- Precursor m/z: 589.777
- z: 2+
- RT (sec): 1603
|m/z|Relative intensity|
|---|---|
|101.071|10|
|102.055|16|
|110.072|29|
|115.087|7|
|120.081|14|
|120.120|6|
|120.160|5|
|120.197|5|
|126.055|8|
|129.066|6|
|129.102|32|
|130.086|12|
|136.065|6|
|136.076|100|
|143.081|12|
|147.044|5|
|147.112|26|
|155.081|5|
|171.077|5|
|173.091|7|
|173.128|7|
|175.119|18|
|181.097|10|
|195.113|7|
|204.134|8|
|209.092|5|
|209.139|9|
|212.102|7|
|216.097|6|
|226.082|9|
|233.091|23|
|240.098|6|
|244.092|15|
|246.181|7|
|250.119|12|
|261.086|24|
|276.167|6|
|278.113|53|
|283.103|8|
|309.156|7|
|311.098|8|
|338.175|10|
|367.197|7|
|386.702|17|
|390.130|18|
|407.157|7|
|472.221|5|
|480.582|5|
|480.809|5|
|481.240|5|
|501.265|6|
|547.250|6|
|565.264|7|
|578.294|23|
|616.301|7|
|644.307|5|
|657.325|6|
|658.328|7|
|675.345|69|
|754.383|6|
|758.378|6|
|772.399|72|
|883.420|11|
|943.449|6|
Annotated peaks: 147.112 y1, 204.134 y2, 367.197 y3, 481.240 y4, 578.294 y5, 675.345 y6, 338.175 y6++, 772.399 y7, 386.702 y7++, 278.113 b2, 407.157 b3, 129.102 y1-H2O, 130.086 y1-NH3, 261.086 b2-NH3, 390.130 b3-NH3, 250.119 a2, 195.113 internal PP, 212.102 internal PN, 216.097 internal NE-CO, 226.082 internal NE-H2O, 244.092 internal NE, 309.156 internal PPN, 472.221 internal PPNY, 102.055 imm(E), 136.076 imm(Y)
First choice: YNEPPPNYGK, secure
Cleavages seen: 8 of 9
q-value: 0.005
Protein match: RNA-binding protein cabeza (caz, Q27294)
Protein positions: 34-43
Protein's organism: Drosophila melanogaster
Measured neutral mass: 1177.539 Da

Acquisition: Sample from Drosophila melanogaster. Peptides were generated by digestion with trypsin. Fragmentation by HCD; spectra measured on Q Exactive.